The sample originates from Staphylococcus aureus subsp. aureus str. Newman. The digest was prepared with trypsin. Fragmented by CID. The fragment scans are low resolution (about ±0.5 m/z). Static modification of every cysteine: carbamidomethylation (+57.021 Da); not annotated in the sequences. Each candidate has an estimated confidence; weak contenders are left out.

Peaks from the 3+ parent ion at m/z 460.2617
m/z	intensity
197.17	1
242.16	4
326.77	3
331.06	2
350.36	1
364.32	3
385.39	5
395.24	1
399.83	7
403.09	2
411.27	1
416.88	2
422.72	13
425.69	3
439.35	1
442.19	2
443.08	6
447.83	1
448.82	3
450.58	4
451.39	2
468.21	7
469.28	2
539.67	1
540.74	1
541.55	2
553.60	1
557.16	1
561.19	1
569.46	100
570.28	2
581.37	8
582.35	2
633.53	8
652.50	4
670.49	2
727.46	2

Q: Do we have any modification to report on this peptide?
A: No modification to report.

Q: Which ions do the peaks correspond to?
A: y(4) (468.21) | y(5) +I (581.37) | y(6) +A (652.50) | y(6)²⁺ (326.77) | y(10)²⁺ (569.46) | y(11)²⁺ +K (633.53) | y(11)³⁺ (422.72) | b(2) +LK (242.16) | b(6)²⁺ (364.32) | b(7)²⁺ +A (399.83) | y(4) isotope (469.28) | y(5) isotope (582.35)

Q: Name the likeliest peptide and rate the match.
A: LKGYQHAIGHVR (prob. 99%)

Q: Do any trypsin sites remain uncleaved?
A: Number missed: 1, directly after K2.

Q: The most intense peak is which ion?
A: You are looking at y(10)²⁺ at m/z 569.46, which corresponds to the last 10 residues (GYQHAIGHVR), charge 2+.

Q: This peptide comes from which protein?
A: Amidophosphoribosyltransferase (purF, P65831), residues 72 to 83.

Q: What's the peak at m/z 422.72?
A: The m/z 422.72 peak is y(11)³⁺, meaning the last 11 residues (KGYQHAIGHVR), charge 3+.